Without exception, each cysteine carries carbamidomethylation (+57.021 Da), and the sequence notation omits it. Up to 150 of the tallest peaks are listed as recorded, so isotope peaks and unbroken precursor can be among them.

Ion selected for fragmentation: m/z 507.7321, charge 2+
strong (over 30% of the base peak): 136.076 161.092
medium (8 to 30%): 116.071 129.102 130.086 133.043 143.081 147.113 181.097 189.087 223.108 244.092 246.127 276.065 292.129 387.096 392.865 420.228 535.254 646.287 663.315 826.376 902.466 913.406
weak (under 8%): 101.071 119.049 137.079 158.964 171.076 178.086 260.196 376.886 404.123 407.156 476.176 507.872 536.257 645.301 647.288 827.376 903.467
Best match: TSYQDCIK (prob. 99%)
Modifications: only the fixed ones | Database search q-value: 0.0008 | Neutral mass: 1013.450 Da
Ions assigned: 101.071 is Imm-Q | 129.102 is y1-H2O | 130.086 is y1-NH3 | 133.043 is Imm-C(cam) | 136.076 is Imm-Y | 137.079 is Imm-Y isotope | 147.113 is y1 | 161.092 is a2 | 171.076 is b2-H2O | 189.087 is b2 | 244.092 is internal QD | 260.196 is y2 | 276.065 is internal DC | 292.129 is internal YQ | 404.123 is internal QDC | 407.156 is internal YQD | 420.228 is y3 | 535.254 is y4 | 536.257 is y4 isotope | 645.301 is y5-H2O | 646.287 is y5-NH3 | 647.288 is y5-NH3 isotope | 663.315 is y5 | 826.376 is y6 | 827.376 is y6 isotope | 913.406 is y7

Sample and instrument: The sample was prepared from Rattus norvegicus. The study defines the protein composition of scent marks deposited by female rats and compares it with voided urine and clitoral gland extracts to identify the tissue origin of scent proteins. Samples come from Brown Norway and Wistar Han laboratory females and from wild-caught females, and were analysed by label-free quantitative proteomics. Sample conditions: method: nanoLC-MS/MS, data-dependent acquisition, label-free. The digest was prepared with trypsin.